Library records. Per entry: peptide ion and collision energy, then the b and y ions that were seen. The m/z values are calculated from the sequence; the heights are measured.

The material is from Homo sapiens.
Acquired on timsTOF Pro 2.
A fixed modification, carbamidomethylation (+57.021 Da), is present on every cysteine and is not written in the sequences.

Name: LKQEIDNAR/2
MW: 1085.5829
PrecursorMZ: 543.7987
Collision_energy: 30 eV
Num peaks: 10
242.186 20 b2
360.199 19 y3
370.245 17 b3
475.226 10 y4
499.287 23 b4
588.310 30 y5
612.372 14 b5
717.353 51 y6
845.411 100 y7
973.506 4 y8

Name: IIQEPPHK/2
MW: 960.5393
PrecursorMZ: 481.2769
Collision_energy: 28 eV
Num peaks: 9
227.175 41 b2
355.234 33 b3
381.224 45 y3
478.277 53 y4
484.277 25 b4
607.320 72 y5
735.378 100 y6
815.441 59 b7
848.462 29 y7

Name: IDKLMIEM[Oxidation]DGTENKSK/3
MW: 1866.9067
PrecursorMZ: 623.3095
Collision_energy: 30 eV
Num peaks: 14
422.236 38 b7²⁺
495.754 29 b8²⁺
577.753 38 y10²⁺
601.338 21 b5
605.325 25 y5
634.295 42 y11²⁺
699.816 100 y12²⁺
714.422 6 b6
756.358 41 y13²⁺
763.394 25 y7
820.405 37 y14²⁺
877.919 25 y15²⁺
878.421 14 y8
1105.527 24 b9

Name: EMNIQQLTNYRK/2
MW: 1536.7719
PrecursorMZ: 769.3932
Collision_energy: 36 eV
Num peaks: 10
375.133 66 b3
466.277 93 y3
488.217 100 b4
580.320 55 y4
681.368 86 y5
794.452 99 y6
857.419 26 b7
922.510 93 y7
1050.569 92 y8
1163.653 69 y9

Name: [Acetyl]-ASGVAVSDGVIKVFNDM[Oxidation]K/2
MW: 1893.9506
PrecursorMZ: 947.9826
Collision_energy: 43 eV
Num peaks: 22
258.108 53 b3
294.148 63 y2
357.177 83 b4
409.175 40 y3
428.214 73 b5
523.218 52 y4
527.282 55 b6
614.314 100 b7
670.286 11 y5
729.341 37 b8
769.355 67 y6
786.363 54 b9
885.431 62 b10
897.450 85 y7
998.515 46 b11
1010.534 64 y8
1166.624 55 y10
1225.679 49 b13
1281.651 11 y11
1368.683 44 y12
1538.788 24 y14
1601.817 29 b16